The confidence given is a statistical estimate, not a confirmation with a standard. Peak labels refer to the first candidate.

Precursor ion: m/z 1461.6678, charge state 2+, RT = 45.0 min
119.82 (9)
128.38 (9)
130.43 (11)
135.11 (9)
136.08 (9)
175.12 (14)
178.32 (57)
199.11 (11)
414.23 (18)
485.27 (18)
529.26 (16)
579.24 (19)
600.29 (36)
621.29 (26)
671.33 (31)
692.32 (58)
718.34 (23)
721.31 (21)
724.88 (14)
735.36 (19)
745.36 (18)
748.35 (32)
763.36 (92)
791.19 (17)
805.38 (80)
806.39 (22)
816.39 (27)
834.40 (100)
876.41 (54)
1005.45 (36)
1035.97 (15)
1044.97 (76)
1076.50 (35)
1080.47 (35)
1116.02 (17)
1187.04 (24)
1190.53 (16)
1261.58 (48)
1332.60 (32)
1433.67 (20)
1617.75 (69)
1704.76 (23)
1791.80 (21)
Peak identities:
y1	175.12
y8	748.35
y9	805.38
y10	876.41
y11	1005.45
y12	1076.50
y13	1190.53
y14	1261.58
y15	1332.60
y16	1433.67
y18	1617.75
y19	1704.76
y20	1791.80
y23²⁺	1044.97
y24²⁺	1080.47
y25²⁺	1116.02
y27²⁺	1187.04
b6	621.29
b7	692.32
b8	763.36
b9	834.40
y23-H2O²⁺	1035.97
b8-H2O	745.36
b9-H2O	816.39
a8	735.36
Imm-Y	136.08
Possible sequences:
1. YDSALAAAAPAESSPSTAANAEAGPSGSSSAR: high, 99%
Mods: none; Molecular formula: C119H188N36O50; Precursor error: -2.2 ppm; Explained intensity: 75%; Cleavages seen: 18 of 31; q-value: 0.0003; Source protein: BY PROTMAP: gi|472585369|gb|EMS22923.1| Bromodomain-containing protein [Rhodosporidium toruloides NP11] gi|647399521|emb|CDR44368.1| RHTO0S09e03158g1_1 [Rhodosporidium toruloides] (FGENESH: predicted gene_11.214, A0A0K3CMC7); Protein's organism: Rhodotorula toruloides; Measured neutral mass: 2921.321 Da

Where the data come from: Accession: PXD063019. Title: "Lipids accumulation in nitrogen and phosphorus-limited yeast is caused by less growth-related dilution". The study covers Yarrowia lipolytica and Rhodotorula toruloides. Recorded for this sample: strain: IFO0880; material: cells; method: label-free data-dependent acquisition, Orbitrap Fusion Lumos. The peptides come from proteins digested with trypsin. Precursors were fragmented using HCD.